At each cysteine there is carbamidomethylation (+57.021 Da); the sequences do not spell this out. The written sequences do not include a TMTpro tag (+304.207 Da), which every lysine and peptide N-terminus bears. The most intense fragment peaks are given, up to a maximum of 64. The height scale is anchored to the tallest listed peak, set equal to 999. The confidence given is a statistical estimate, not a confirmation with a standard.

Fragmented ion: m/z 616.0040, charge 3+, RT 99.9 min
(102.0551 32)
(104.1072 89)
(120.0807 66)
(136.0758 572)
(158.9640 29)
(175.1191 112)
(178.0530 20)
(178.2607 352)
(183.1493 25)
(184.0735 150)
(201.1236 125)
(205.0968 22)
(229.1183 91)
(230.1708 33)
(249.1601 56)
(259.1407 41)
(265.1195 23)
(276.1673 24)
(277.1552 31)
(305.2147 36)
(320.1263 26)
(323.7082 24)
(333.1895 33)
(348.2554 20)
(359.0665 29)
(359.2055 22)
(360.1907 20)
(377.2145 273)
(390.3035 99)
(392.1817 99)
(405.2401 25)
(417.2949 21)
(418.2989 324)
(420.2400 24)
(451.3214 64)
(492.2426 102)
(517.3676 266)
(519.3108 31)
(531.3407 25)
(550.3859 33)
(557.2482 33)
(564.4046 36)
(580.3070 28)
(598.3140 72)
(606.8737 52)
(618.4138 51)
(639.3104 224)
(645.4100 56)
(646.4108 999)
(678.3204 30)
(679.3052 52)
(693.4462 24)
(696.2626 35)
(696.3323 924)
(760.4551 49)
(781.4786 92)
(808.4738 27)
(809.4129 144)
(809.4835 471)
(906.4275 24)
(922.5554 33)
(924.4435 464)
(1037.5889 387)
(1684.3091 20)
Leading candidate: IVEYLDIGFDTTR (0.99)
Mods: only the fixed ones | Theoretical neutral mass: 1844.9845 Da | Mass error: +3.1 ppm | Explained intensity: 74% | Backbone bonds with an ion: 11 of 12 | Organism: Mus musculus | Precursor neutral mass: 1844.990 Da
Peak identities:
immonium E 102.0551
immonium F 120.0807
immonium Y 136.0758
y1 175.1191
internal VE-CO 201.1236
internal GF 205.0968
internal VE 229.1183
internal YL-CO 249.1601
y2-NH3 259.1407
y2 276.1673
internal YL 277.1552
intact tag 305.2147
internal GFD 320.1263
y3-H2O 359.2055
y3-NH3 360.1907
y3 377.2145
a1 390.3035
internal VEY 392.1817
b1 418.2989
y4 492.2426
b2 517.3676
a3 618.4138
y5 639.3104
b3 646.4108
y6-H2O 678.3204
y6-NH3 679.3052
y6 696.3323
y7 809.4129
y8-H2O 906.4275
b5 922.5554
y8 924.4435
b6 1037.5889

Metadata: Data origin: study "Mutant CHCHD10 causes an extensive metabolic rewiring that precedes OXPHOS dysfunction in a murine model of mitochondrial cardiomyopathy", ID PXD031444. The sample was sourced from Mus musculus. The sample: material: heart. Proteins were digested with trypsin. Fragmentation: HCD; instrument: Orbitrap Fusion Lumos.